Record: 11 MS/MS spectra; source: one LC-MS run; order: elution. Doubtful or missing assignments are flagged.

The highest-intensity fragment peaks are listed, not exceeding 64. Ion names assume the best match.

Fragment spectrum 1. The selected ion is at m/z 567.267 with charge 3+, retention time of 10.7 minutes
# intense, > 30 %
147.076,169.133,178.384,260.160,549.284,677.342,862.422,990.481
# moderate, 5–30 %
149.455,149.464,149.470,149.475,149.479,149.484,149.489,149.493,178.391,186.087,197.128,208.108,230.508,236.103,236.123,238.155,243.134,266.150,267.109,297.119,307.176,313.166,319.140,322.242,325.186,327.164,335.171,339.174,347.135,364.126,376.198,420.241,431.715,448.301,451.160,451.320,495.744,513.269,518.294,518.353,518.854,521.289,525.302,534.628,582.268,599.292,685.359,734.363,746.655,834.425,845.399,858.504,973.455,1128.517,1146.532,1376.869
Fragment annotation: 147.076 (y1 +Q) | 260.160 (y2 +L) | 420.241 (b1 +(tmtpro)-D) | 549.284 (b2 +E) | 677.342 (b3 +Q) | 734.363 (b4 +G) | 862.422 (b5 +Q) | 990.481 (b6 +Q) | 243.134 (y2-NH3) | 525.302 (y5-H3PO4) | 845.399 (b5-NH3) | 973.455 (b6-NH3) | 1146.532 (b8-H3PO4) | 521.289 (a2) | 834.425 (a5) | 169.133 (internal PV-CO) | 186.087 (internal QG) | 197.128 (internal PV) | 364.126 (internal S(ph)PV) | 451.160 (internal SS(ph)PV)
Ranking: {"(tmtpro)-DEQGQQSS(ph)PVLQ": 0.90, "(tmtpro)-DEQGQQS(ph)SPVLQ": 0.10}
Calculated monoisotopic mass: 1698.7787 Da | Order not fixed by the main ion series: S7-V10

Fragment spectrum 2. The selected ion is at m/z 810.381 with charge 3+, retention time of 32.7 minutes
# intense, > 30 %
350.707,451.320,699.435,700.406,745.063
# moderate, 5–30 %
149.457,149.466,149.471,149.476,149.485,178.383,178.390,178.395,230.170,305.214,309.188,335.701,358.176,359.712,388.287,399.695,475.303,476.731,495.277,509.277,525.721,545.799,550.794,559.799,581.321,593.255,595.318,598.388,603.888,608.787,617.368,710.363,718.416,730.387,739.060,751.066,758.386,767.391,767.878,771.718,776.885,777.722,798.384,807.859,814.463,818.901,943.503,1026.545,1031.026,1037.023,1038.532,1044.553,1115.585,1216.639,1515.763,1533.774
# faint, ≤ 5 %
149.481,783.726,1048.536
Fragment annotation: 451.320 (y1 +K(tmtpro)) | 598.388 (y2 +F) | 699.435 (y3 +T) | 814.463 (y4 +D) | 943.503 (y5 +E) | 1044.553 (y6 +T) | 1115.585 (y7 +A) | 1216.639 (y8 +T) | 1533.774 (y11 +PGY) | 767.391 (y11^2) | 358.176 (b3^2 +(tmtpro)-RSS(ph)) | 525.721 (b6^2 +T(ph)PG) | 1026.545 (y6-H2O) | 1515.763 (y11-H2O) | 758.386 (y11-H2O^2) | 617.368 (b3-H3PO4) | 309.188 (b3-H3PO4^2) | 798.384 (b4-H3PO4) | 399.695 (b4-H3PO4^2) | 476.731 (b6-H3PO4^2) | 608.787 (b8-H3PO4^2) | 777.722 (p-H3PO4^3) | 305.214 (cleaved tag)
Ranking: {"(tmtpro)-RSS(ph)T(ph)PGYTATEDTFK(tmtpro)": 0.60, "(tmtpro)-RS(ph)ST(ph)PGYTATEDTFK(tmtpro)": 0.40}

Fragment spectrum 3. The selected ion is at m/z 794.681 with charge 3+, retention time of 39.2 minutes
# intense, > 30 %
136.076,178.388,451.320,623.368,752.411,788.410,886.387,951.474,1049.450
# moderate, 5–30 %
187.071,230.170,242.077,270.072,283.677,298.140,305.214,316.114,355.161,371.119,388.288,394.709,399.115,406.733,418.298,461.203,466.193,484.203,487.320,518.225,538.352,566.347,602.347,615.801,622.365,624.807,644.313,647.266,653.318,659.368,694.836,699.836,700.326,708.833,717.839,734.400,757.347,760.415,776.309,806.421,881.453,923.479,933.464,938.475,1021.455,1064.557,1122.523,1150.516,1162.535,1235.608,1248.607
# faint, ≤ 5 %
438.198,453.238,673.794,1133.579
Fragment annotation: 451.320 (y1 +K(tmtpro)) | 566.347 (y2 +D) | 283.677 (y2^2) | 623.368 (y3 +G) | 752.411 (y4 +E) | 881.453 (y5 +E) | 938.475 (y6 +G) | 418.298 (b1 +(tmtpro)-L) | 700.326 (b3 +S(ph)D) | 757.347 (b4 +G) | 886.387 (b5 +E) | 1049.450 (b6 +Y) | 1162.535 (b7 +I) | 734.400 (y4-H2O) | 1122.523 (y8-H3PO4) | 1235.608 (y9-H3PO4) | 699.836 (y10-H3PO4^2) | 487.320 (b2-H3PO4) | 602.347 (b3-H3PO4) | 659.368 (b4-H3PO4) | 788.410 (b5-H3PO4) | 951.474 (b6-H3PO4) | 1064.557 (b7-H3PO4) | 1021.455 (a6) | 187.071 (internal GE) | 316.114 (internal GEE) | 136.076 (immonium Y) | 305.214 (cleaved tag)
Ranking: {"(tmtpro)-LS(ph)DGEYIS(ph)DGEEGDK(tmtpro)": 0.99}
Calculated monoisotopic mass: 2381.0210 Da | Order not fixed by the main ion series: S2-D3, S8-D9

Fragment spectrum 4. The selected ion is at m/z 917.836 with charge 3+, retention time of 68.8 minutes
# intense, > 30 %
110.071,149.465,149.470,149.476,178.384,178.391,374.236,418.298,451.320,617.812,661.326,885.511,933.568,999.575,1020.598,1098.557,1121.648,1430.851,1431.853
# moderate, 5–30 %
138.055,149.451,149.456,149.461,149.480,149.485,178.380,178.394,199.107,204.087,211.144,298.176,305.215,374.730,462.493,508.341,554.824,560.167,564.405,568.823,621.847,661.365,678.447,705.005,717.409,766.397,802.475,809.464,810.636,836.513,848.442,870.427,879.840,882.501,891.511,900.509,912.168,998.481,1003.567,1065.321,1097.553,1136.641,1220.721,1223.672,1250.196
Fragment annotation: 451.320 (y1 +K(tmtpro)) | 564.405 (y2 +L) | 678.447 (y3 +N) | 836.513 (y5 +SA) | 933.568 (y6 +P) | 1020.598 (y7 +S) | 1121.648 (y8 +T) | 1220.721 (y9 +V) | 1430.851 (y11 +PL) | 870.427 (b5) | 998.481 (b6 +Q) | 1097.553 (b7 +V) | 617.812 (b8^2 +H) | 661.326 (b9^2 +S) | 766.397 (b11^2 +PL) | 1003.567 (y7-NH3) | 900.509 (b6-H3PO4) | 999.575 (b7-H3PO4) | 1136.641 (b8-H3PO4) | 568.823 (b8-H3PO4^2) | 1223.672 (b9-H3PO4) | 717.409 (b11-H3PO4^2) | 912.168 (p-NH3^3) | 199.107 (internal PT) | 211.144 (internal PL) | 298.176 (internal SPL) | 110.071 (immonium H) | 305.215 (cleaved tag) | 1431.853 (y11 13C)
Ranking: {"(tmtpro)-S(ph)PTLSQVHSPLVTSPSANLK(tmtpro)": 0.98}
Calculated monoisotopic mass: 2750.4865 Da | Order not fixed by the main ion series: S1-S5, P10-L11, S16-A17

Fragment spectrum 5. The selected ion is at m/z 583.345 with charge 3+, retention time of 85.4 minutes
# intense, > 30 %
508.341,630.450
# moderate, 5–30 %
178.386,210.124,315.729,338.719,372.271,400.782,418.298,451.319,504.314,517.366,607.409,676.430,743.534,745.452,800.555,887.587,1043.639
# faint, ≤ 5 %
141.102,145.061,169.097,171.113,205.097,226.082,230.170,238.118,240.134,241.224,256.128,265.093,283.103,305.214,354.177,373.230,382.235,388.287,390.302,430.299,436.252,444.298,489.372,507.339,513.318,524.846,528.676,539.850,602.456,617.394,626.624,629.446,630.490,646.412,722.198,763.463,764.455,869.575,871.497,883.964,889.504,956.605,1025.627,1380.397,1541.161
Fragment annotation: 451.319 (y1 +K(tmtpro)) | 508.341 (y2 +G) | 607.409 (y3 +V) | 418.298 (b1 +(tmtpro)-L) | 517.366 (b2 +V) | 630.450 (b3 +L) | 743.534 (b4 +L) | 800.555 (b5 +G) | 887.587 (b6 +S) | 676.430 (y4-H3PO4) | 338.719 (y4-H3PO4^2) | 763.463 (y5-H3PO4) | 382.235 (y5-H3PO4^2) | 869.575 (b6-H2O) | 956.605 (b7-H2O) | 1043.639 (b8-H3PO4) | 390.302 (a1) | 489.372 (a2) | 602.456 (a3) | 145.061 (internal GS) | 171.113 (internal LG) | 305.214 (cleaved tag) | 764.455 (y5-H3PO4 13C)
Ranking: {"(tmtpro)-LVLLGSSS(ph)VGK(tmtpro)": 0.95, "(tmtpro)-LVLLGSS(ph)SVGK(tmtpro)": 0.05}
Calculated monoisotopic mass: 1747.0142 Da | Order not fixed by the main ion series: S7-S8

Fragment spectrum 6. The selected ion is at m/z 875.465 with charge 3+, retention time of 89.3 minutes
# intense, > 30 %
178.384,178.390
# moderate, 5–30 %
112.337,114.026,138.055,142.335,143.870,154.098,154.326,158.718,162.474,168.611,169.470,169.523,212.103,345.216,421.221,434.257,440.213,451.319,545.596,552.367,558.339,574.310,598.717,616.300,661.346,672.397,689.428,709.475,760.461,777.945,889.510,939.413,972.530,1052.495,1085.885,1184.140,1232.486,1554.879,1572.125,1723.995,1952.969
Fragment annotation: 451.319 (y1 +K(tmtpro)) | 552.367 (y2 +T) | 689.428 (y3 +H) | 345.216 (y3^2) | 760.461 (y4 +A) | 889.510 (y5 +E) | 558.339 (y7^2 +LL) | 672.397 (y9^2 +LD) | 1554.879 (y11 +PN) | 777.945 (y11^2) | 434.257 (b1 +(tmtpro)-E) | 574.310 (b3-H2O) | 661.346 (b4-H3PO4) | 939.413 (b6-H2O) | 972.530 (b7-H3PO4) | 1052.495 (b7-H2O) | 440.213 (internal PNLD)
Ranking: {"(tmtpro)-ESAS(ph)PTIPNLDLLEAHTK(tmtpro)": 0.75, "(tmtpro)-ES(ph)ASPTIPNLDLLEAHTK(tmtpro)": 0.25}

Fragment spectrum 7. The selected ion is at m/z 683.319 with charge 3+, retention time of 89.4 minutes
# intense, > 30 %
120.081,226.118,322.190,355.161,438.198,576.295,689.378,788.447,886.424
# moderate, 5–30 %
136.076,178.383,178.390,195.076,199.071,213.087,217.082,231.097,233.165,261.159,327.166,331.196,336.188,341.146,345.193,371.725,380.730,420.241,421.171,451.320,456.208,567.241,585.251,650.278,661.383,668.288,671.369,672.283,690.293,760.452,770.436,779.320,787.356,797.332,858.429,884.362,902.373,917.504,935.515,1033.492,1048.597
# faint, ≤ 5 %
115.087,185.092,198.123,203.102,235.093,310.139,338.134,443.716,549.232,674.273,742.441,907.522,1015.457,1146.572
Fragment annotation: 235.093 (y2 +ES) | 690.293 (y6) | 902.373 (y8 +PD) | 1015.457 (y9 +L) | 420.241 (b1 +(tmtpro)-D) | 674.273 (b3 +SS(ph)) | 787.356 (b4 +L) | 886.424 (b5 +V) | 1033.492 (b6 +F) | 1146.572 (b7 +L) | 217.082 (y2-H2O) | 672.283 (y6-H2O) | 884.362 (y8-H2O) | 576.295 (b3-H3PO4) | 689.378 (b4-H3PO4) | 788.447 (b5-H3PO4) | 935.515 (b6-H3PO4) | 1048.597 (b7-H3PO4) | 858.429 (a5) | 185.092 (internal PD-CO) | 198.123 (internal PQ-CO) | 203.102 (internal ET-CO) | 213.087 (internal PD) | 226.118 (internal PQ) | 231.097 (internal ET) | 233.165 (internal FL-CO) | 261.159 (internal FL) | 310.139 (internal PDP) | 341.146 (internal DPQ) | 355.161 (internal PQE) | 438.198 (internal PDPQ) | 456.208 (internal PQET) | 567.241 (internal PDPQE) | 585.251 (internal PQETE) | 668.288 (internal PDPQET) | 120.081 (immonium F)
Ranking: {"(tmtpro)-DSS(ph)LVFLPDPQETES": 0.55, "(tmtpro)-DS(ph)SLVFLPDPQETES": 0.45}

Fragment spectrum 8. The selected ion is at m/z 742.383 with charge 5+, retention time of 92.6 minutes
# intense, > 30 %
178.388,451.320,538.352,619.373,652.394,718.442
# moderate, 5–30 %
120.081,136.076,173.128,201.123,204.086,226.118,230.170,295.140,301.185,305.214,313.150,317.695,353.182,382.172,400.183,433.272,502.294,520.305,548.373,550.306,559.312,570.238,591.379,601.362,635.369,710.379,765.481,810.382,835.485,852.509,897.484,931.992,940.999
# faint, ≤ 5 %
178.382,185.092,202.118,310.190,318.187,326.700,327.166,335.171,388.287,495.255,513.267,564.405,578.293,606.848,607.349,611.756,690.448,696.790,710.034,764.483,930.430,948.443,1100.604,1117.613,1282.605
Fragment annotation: 451.320 (y1 +K(tmtpro)) | 538.352 (y2 +S) | 652.394 (y3 +N) | 326.700 (y3^2) | 765.481 (y4 +I) | 852.509 (y5 +S) | 433.272 (b1 +(tmtpro)-Q) | 520.305 (b2 +S) | 619.373 (b3 +V) | 718.442 (b4 +V) | 1117.613 (b8) | 635.369 (y3-NH3) | 317.695 (y3-H2O^2) | 318.187 (y3-NH3^2) | 835.485 (y5-NH3) | 502.294 (b2-H2O) | 601.362 (b3-H2O) | 591.379 (a3) | 690.448 (a4) | 173.128 (internal SL-CO) | 185.092 (internal PS) | 201.123 (internal SL) | 226.118 (internal PQ) | 295.140 (internal PSQ-H2O) | 313.150 (internal PSQ) | 400.183 (internal PSQS) | 513.267 (internal PSQSL) | 120.081 (immonium F) | 305.214 (cleaved tag)
Ranking: {"(tmtpro)-QSVVPSQSLMTTPPAS(ph)PQSFGSGSLSINSK(tmtpro)": 0.30, "(tmtpro)-QSVVPSQSLMTT(ph)PPASPQSFGSGSLSINSK(tmtpro)": 0.25, "(tmtpro)-QSVVPS(ph)QSLMTTPPASPQSFGSGSLSINSK(tmtpro)": 0.10, "(tmtpro)-QSVVPSQSLMTTPPASPQS(ph)FGSGSLSINSK(tmtpro)": 0.05, "anything else": 0.30}

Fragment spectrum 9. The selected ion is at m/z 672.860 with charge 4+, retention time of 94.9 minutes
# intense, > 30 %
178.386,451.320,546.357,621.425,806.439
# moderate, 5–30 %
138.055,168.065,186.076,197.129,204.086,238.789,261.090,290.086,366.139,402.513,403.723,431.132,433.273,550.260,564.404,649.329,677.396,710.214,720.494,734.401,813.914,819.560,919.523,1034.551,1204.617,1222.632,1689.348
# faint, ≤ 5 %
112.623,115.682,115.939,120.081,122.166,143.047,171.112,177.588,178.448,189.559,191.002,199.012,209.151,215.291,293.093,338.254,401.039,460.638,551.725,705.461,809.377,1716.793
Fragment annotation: 451.320 (y1 +K(tmtpro)) | 564.404 (y2 +L) | 621.425 (y3 +G) | 720.494 (y4 +V) | 819.560 (y5 +V) | 433.273 (b1 +(tmtpro)-Q) | 546.357 (b2 +L) | 677.396 (b3 +M) | 806.439 (b4 +E) | 919.523 (b5 +L) | 1034.551 (b6 +D) | 1222.632 (b8 +TS) | 1204.617 (b8-H2O) | 171.112 (internal GL) | 261.090 (internal ME)
Ranking: {"(tmtpro)-QLMELDTSPS(ph)PSAQVVGLK(tmtpro)": 0.70, "(tmtpro)-QLMELDTSPSPS(ph)AQVVGLK(tmtpro)": 0.15, "(tmtpro)-QLMELDTS(ph)PSPSAQVVGLK(tmtpro)": 0.10}

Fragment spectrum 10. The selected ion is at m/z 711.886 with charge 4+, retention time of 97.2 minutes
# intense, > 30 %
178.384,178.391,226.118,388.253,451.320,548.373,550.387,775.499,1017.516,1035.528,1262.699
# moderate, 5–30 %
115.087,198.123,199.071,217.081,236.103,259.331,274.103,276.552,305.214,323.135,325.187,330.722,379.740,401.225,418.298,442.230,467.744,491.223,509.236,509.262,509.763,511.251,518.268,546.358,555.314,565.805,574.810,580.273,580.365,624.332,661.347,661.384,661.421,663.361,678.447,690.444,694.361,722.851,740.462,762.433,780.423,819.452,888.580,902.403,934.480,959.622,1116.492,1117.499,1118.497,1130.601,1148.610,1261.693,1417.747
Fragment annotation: 451.320 (y1 +K(tmtpro)) | 550.387 (y2 +V) | 678.447 (y3 +Q) | 775.499 (y4 +P) | 388.253 (y4^2) | 888.580 (y5 +L) | 959.622 (y6 +A) | 418.298 (b1 +(tmtpro)-I) | 546.358 (b2 +Q) | 661.384 (b3 +D) | 762.433 (b4 +T) | 819.452 (b5 +G) | 934.480 (b6 +D) | 1035.528 (b7 +T) | 1148.610 (b8 +I) | 1261.693 (b9 +L) | 661.421 (y3-NH3) | 379.740 (y4-NH3^2) | 1017.516 (b7-H2O) | 1130.601 (b8-H2O) | 1417.747 (b11-H3PO4) | 198.123 (internal PQ-CO) | 199.071 (internal DT-H2O) | 217.081 (internal DT) | 226.118 (internal PQ) | 274.103 (internal DTG) | 325.187 (internal PQV) | 442.230 (internal PSSVA) | 555.314 (internal PSSVAL) | 305.214 (cleaved tag) | 1262.699 (b9 13C)
Ranking: {"(tmtpro)-IQDTGDTILSS(ph)PSSVALPQVK(tmtpro)": 0.60, "(tmtpro)-IQDTGDTILSSPS(ph)SVALPQVK(tmtpro)": 0.15, "(tmtpro)-IQDTGDTILSSPSS(ph)VALPQVK(tmtpro)": 0.15, "(tmtpro)-IQDTGDTILS(ph)SPSSVALPQVK(tmtpro)": 0.10}

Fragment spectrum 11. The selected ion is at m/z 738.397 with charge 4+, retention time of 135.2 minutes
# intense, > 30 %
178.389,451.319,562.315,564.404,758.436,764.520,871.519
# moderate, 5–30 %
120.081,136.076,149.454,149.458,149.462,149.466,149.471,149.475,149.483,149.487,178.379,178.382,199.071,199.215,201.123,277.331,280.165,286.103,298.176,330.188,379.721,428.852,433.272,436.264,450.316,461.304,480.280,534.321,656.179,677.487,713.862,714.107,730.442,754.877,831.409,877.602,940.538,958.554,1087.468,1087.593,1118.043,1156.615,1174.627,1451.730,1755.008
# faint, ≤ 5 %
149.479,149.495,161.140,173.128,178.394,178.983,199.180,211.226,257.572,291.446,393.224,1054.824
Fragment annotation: 451.319 (y1 +K(tmtpro)) | 564.404 (y2 +I) | 677.487 (y3 +L) | 764.520 (y4 +S) | 877.602 (y5 +L) | 433.272 (b1 +(tmtpro)-Q) | 562.315 (b2 +E) | 758.436 (b4 +PV) | 871.519 (b5 +I) | 958.554 (b6 +S) | 1087.593 (b7 +E) | 1174.627 (b8 +S) | 1451.730 (b10 +YN) | 940.538 (b6-H2O) | 1156.615 (b8-H2O) | 534.321 (a2) | 730.442 (a4) | 173.128 (internal IS-CO) | 201.123 (internal IS) | 280.165 (internal PSI-H2O) | 298.176 (internal PSI) | 136.076 (immonium Y)
Ranking: {"(tmtpro)-QEPVISESYNGST(ph)PSILSLIK(tmtpro)": 0.55, "(tmtpro)-QEPVISESYNGSTPS(ph)ILSLIK(tmtpro)": 0.20, "(tmtpro)-QEPVISESYNGS(ph)TPSILSLIK(tmtpro)": 0.20}

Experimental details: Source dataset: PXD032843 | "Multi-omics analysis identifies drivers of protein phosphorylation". The sample derives from Mus musculus. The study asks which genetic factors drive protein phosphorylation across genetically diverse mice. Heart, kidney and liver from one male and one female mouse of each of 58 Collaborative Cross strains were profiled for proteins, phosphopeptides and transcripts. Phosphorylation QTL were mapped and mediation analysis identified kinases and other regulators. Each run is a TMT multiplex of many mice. Conditions of this sample: strain: Collaborative Cross strains (mixed in multiplex); material: kidney; treatment: fasted 6 hours; extract: Fe-NTA phosphopeptide enrichment; multiplexed samples: male and female mice of 58 Collaborative Cross strains plus pooled reference. Digestion enzyme: Lys-C. Fragmented by HCD.